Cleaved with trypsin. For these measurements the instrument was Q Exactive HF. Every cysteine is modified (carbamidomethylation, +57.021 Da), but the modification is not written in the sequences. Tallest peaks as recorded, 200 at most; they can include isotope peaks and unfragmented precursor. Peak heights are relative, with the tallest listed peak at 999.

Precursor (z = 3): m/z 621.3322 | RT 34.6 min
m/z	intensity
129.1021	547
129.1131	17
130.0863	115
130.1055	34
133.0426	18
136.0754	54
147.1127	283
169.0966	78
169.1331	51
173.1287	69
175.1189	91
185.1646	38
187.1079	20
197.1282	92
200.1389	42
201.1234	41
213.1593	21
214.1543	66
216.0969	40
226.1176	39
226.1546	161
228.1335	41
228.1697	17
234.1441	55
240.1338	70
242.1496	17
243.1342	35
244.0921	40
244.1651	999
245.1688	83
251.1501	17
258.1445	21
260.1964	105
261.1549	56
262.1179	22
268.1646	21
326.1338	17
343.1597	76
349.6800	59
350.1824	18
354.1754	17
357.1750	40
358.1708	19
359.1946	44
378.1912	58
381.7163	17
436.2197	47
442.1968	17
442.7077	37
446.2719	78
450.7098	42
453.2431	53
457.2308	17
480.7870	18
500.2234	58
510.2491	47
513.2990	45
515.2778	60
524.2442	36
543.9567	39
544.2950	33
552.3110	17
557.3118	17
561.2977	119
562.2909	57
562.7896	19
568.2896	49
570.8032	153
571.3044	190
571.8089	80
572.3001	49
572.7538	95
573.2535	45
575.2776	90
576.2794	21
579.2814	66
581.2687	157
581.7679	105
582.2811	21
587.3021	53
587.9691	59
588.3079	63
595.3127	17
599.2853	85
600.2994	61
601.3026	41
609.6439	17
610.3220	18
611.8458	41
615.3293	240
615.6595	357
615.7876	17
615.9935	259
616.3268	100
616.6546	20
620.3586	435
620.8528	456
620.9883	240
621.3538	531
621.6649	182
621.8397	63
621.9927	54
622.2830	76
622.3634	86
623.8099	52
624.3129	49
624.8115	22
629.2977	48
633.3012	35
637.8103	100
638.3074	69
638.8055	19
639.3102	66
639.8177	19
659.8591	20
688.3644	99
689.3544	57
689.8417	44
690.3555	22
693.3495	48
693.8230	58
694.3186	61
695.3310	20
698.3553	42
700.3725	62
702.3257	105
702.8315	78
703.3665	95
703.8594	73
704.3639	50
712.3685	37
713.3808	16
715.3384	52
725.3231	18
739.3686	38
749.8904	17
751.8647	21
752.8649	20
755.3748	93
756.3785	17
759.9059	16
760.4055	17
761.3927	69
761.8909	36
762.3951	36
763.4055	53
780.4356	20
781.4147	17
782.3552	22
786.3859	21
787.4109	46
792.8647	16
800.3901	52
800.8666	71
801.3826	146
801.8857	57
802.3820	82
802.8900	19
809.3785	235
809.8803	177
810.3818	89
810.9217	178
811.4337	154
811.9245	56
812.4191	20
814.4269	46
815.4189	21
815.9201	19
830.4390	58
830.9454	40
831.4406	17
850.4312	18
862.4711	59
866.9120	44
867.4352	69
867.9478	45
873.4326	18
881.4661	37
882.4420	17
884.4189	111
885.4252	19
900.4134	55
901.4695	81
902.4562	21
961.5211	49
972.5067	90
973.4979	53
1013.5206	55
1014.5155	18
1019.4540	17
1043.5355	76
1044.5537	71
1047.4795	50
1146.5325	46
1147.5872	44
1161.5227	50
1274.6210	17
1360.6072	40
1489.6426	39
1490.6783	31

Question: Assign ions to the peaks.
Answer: y1+ +R 175.12, y4+ +VTA 446.27, y5+ +D 561.30, y6+ +H 698.36, y6++ 349.68, y7+ +G 755.37, y7++ 378.19, y8+ +E 884.42, y8++ 442.71, y11++ +DVV 599.29, y14++ +ARP 761.39, y15++ +V 810.92, b2+ +QL 242.15, b7+ 780.44, b7-NH3+ 763.41, b7-H2O++ 381.72, b8-NH3+ 862.47, b9-H2O++ 480.79, b14-NH3++ 749.89, a2+ 214.15, precursor-H2O+++ 615.33, precursor-NH3+++ 615.66, imm(R) 129.11, y6++ isotope 350.18, precursor-NH3+++ isotope 615.99, precursor-NH3+++ 2nd isotope 616.33, y7+ isotope 756.38, y14++ isotope 761.89, y14++ 2nd isotope 762.40, y8+ isotope 885.43

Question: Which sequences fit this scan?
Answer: QLVARPDVVEGHDVTAR - 99%

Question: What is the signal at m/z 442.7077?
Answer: The m/z 442.7077 peak is y8++, meaning the last 8 residues (EGHDVTAR), charge 2+.

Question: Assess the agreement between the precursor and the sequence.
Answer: We calculate m/z 621.3341, so the error is -3.1 ppm.

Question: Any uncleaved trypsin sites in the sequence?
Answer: There are none.

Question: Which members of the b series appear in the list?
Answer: b2 and b7.